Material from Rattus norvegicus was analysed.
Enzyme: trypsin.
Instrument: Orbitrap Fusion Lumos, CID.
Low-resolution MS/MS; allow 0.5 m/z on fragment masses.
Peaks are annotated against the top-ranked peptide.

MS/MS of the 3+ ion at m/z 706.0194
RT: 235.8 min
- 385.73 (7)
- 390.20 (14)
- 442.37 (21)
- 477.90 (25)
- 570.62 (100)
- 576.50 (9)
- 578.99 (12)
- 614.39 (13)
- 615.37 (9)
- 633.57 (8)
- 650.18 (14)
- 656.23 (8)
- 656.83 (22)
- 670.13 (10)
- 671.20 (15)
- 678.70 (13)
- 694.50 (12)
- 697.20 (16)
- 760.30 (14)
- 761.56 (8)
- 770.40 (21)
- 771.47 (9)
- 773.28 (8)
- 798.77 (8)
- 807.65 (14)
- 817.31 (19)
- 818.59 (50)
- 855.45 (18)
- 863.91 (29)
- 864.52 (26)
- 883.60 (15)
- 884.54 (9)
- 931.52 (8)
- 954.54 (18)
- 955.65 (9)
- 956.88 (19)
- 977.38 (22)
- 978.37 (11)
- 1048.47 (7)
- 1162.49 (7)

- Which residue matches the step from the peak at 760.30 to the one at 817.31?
  Gap 57.01: glycine (G), residue mass 57.02.

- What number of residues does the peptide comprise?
  Length: 18 residues.

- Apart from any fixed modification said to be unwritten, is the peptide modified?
  Yes, record a TMT 6/10/11-plex tag on the N-terminus, carbamidomethylation on C11 and carbamidomethylation on C14.

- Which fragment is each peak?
  - 390.20: y3
- 760.30: y6
- 817.31: y7
- 977.38: y8
- 1048.47: y9
- 1162.49: y10
- 770.40: b6
- 385.73: b6++
- 442.37: b7++
- 954.54: b8
- 477.90: b8++
- 570.62: b10++
- 650.18: b11++
- 678.70: b12++
- 807.65: b14++
- 863.91: b15++
- 883.60: b7 or b16-H2O++
- 771.47: b6 iso1
- 955.65: b8 iso1
- 978.37: y8 iso1

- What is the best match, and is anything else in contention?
  [+229.1629]-DVGGIVLANAC[+57.0215]GPC[+57.0215]IGQW
Assignment confidence: 99%
Also possible: none

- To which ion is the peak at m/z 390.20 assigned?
  What appears at m/z 390.20 is y3, namely the last 3 residues (GQW), charge 1+.

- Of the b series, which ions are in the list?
  b6, b7, b8, b10, b11, b12, b14 and b15.

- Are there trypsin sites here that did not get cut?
  Zero missed sites.